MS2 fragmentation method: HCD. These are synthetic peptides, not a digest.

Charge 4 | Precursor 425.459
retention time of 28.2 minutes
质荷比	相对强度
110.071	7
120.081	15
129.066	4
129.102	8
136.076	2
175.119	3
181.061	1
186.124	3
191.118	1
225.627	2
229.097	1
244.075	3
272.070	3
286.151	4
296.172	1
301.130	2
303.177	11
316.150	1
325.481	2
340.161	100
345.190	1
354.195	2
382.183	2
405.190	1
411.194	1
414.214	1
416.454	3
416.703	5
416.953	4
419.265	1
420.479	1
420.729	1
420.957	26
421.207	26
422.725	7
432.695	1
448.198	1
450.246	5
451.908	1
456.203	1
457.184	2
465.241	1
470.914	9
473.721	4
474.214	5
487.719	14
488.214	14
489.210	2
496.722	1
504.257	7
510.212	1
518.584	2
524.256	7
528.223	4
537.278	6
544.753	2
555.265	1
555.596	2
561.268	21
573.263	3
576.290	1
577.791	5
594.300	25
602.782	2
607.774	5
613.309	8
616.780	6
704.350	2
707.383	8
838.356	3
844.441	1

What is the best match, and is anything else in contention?
QC(cam)GKAFYHLGSFQR (0.99)

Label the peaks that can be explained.
imm. H 110.071
imm. F 120.081
imm. Y 136.076
y(1) 175.119
int. GK 186.124
y(3)²⁺ 225.627
b(4)-NH3²⁺ 229.097
b(2)-NH3 272.070
y(2)-NH3 286.151
int. YH 301.130
y(2) 303.177
y(6)-H2O²⁺ 345.190
y(6)²⁺ 354.195
y(7)-NH3²⁺ 414.214
parent-H2O⁴⁺ 420.957
parent-NH3⁴⁺ 421.207
y(7)²⁺ 422.725
int. FYH 448.198
y(3) 450.246
y(11)³⁺ 451.908
b(4)-H2O 456.203
b(4)-NH3 457.184
y(12)³⁺ 470.914
b(4) 474.214
b(8)-H2O²⁺ 487.719
b(8)-NH3²⁺ 488.214
b(8)²⁺ 496.722
y(8)²⁺ 504.257
y(13)³⁺ 524.256
b(5)-NH3 528.223
y(4) 537.278
b(9)-NH3²⁺ 544.753
b(10)-NH3²⁺ 573.263
y(5)-H2O 576.290
y(9)²⁺ 577.791
y(5) 594.300
y(10)²⁺ 613.309
b(11)-NH3²⁺ 616.780
y(6) 707.383
b(7)-NH3 838.356
y(7) 844.441

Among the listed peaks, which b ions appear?
b4 and b8.